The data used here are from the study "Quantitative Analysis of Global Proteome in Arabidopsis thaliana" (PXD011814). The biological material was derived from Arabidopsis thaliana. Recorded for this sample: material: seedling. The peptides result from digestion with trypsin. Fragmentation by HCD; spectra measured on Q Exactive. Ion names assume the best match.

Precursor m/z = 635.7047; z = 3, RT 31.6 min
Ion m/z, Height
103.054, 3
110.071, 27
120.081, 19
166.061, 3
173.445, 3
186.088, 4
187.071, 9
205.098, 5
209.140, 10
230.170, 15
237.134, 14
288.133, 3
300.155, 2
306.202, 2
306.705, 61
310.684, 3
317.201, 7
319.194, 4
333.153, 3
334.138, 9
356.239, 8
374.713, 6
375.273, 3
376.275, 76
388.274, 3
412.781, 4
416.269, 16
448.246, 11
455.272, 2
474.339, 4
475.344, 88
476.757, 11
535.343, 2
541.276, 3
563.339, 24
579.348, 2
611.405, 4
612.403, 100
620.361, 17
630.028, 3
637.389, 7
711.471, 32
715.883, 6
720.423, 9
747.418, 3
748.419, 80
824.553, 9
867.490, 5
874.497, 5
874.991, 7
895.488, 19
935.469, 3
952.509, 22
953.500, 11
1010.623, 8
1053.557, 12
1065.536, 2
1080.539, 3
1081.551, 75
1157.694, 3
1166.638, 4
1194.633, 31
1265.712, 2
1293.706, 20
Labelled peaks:
376.275 y1
475.344 y2
612.403 y3
306.705 y3++
711.471 y4
356.239 y4++
824.553 y5
412.781 y5++
1010.623 y7
1157.694 y8
579.348 y8++
317.201 b1
416.269 b2
563.339 b3
620.361 b4
748.419 b5
895.488 b6
952.509 b7
1081.551 b8
1194.633 b9
1293.706 b10
715.883 b11++
388.274 a2
535.343 a3
720.423 a5
867.490 a6
1053.557 a8
1166.638 a9
1265.712 a10
630.028 prec-NH3+++
186.088 GQ internal
187.071 GE internal
205.098 FG internal
209.140 VH-CO internal
237.134 VH internal
300.155 GEL internal
333.153 FGQ internal
334.138 FGE internal
110.071 immonium H
120.081 immonium F
230.170 intact tag
Match: (tmt)-SVFGQFGELVHVK(tmt)
Reliability: almost certain
Lower-ranked matches: none
Modifications: a TMT 6/10/11-plex tag on the N-terminus and a TMT 6/10/11-plex tag on K13
Elemental formula: C84[13C]8H143N19[15N]2O22
Calculated monoisotopic mass: 1904.0926 Da
Precursor error: -0.2 ppm
Share of listed intensity explained: 89%